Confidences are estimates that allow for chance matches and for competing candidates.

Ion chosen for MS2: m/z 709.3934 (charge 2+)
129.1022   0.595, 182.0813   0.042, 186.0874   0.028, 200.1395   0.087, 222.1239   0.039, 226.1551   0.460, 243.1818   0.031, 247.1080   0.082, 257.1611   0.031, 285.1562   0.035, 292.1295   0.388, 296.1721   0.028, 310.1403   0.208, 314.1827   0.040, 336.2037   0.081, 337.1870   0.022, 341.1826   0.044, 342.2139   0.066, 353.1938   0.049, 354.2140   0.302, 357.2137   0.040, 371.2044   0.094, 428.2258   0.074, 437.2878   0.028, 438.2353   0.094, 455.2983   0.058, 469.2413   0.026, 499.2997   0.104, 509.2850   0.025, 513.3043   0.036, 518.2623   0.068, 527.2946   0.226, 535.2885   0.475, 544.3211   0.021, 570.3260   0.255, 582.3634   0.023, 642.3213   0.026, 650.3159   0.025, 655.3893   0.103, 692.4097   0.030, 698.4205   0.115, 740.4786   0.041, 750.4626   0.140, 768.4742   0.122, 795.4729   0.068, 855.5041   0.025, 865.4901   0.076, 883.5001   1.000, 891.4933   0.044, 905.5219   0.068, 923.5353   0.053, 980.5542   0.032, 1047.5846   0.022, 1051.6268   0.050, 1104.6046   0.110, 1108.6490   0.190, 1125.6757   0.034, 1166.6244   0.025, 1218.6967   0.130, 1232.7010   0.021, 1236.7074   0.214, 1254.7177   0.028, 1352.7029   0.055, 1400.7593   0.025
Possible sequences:
  GGAKGGVKIDPKQY (secure, 99%)
Mods: none | Chemical formula: C63H104N18O19 | Monoisotopic mass: 1416.7725 Da | Mass error: -0.2 ppm | Bonds covered: 11 of 13 | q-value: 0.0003 | Species: Caenorhabditis elegans | Measured neutral mass: 1416.772 Da | Order not shown by the fragments: G1-A3
Fragment ions: 182.0813 -> y1, 186.0874 -> b3, 200.1395 -> int. AK, 226.1551 -> int. PK, 257.1611 -> int. KQ, 292.1295 -> y2-18, 296.1721 -> b4-18, 310.1403 -> y2, 314.1827 -> b4, 341.1826 -> int. DPK, 342.2139 -> int. KGGV, 353.1938 -> b5-18, 354.2140 -> int. PKQ, 357.2137 -> int. KID, 371.2044 -> b5, 428.2258 -> b6, 438.2353 -> y3, 469.2413 -> int. DPKQ, 499.2997 -> a7, 509.2850 -> b7-18, 518.2623 -> y4-17, 527.2946 -> b7, 535.2885 -> y4, 650.3159 -> y5, 655.3893 -> b8, 740.4786 -> a9, 750.4626 -> b9-18, 768.4742 -> b9, 855.5041 -> a10, 865.4901 -> b10-18, 883.5001 -> b10, 891.4933 -> y7, 980.5542 -> b11, 1047.5846 -> y9, 1104.6046 -> y10, 1108.6490 -> b12, 1218.6967 -> b13-18, 1232.7010 -> y11, 1236.7074 -> b13

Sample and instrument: Sampled organism(s): Caenorhabditis elegans. Recorded for this sample: strain: syp-4::ha(ie29); gfp::cosa-1(meIs8); genotype: HA-tagged SYP-4, GFP-tagged COSA-1; material: meiotic nuclei from germline; time: young adult (48 hours after L1); medium: peptone-enriched nematode growth medium with E. coli OP50; treatment: bait: anti-HA antibody (SYP-4::HA); extract: anti-HA immunoprecipitation, in-gel digestion. Enzyme: chymotrypsin.